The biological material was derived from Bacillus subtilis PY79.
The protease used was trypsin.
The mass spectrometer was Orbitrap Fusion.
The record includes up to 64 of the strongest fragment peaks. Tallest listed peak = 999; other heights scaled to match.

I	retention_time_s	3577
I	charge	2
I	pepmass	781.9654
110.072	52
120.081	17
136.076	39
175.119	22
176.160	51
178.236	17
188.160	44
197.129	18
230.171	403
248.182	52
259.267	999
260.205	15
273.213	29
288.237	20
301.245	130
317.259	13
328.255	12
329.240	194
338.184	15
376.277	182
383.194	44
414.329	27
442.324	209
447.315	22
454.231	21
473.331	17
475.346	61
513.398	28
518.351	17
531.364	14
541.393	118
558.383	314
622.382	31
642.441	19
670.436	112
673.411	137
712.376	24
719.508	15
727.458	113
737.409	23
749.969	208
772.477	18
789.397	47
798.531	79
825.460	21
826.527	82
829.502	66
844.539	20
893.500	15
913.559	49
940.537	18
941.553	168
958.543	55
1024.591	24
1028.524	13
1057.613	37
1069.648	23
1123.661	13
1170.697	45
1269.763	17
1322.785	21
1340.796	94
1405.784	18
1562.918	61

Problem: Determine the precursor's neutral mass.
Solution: The m/z less the proton mass (1.00728), all multiplied by 2, is 1561.916 Da.

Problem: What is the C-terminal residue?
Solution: Lysine [K].

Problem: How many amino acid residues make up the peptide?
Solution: A total of 10 residues.

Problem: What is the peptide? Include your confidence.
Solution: [+229.1629]-VLVEGVN[+0.9840]M[+15.9949]VK[+229.1629]
Conf.: 0.99

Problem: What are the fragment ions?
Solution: 230.171 -> tag ion; 558.383 -> y3-CH4SO; 442.324 -> b2; 749.969 -> p-CH4SO^2; 329.240 -> b1; 376.277 -> y1; 941.553 -> b7; 673.411 -> y4-CH4SO; 301.245 -> a1; 541.393 -> b3; 727.458 -> b5; 670.436 -> b4; 826.527 -> b6; 798.531 -> a6; 829.502 -> y6-CH4SO; 475.346 -> y2; 1562.918 -> p; 958.543 -> y7-CH4SO; 913.559 -> a7; 1170.697 -> y9-CH4SO; 1057.613 -> y8-CH4SO; 622.382 -> y3; 513.398 -> a3; 414.329 -> a2; 1024.591 -> b8-CH4SO; 737.409 -> y4; 642.441 -> a4; 772.477 -> y5-CH4SO; 893.500 -> y6; 1123.661 -> b9-CH4SO

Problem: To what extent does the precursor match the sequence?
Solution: Using the theoretical m/z of 781.9650, one obtains an error of +0.5 ppm.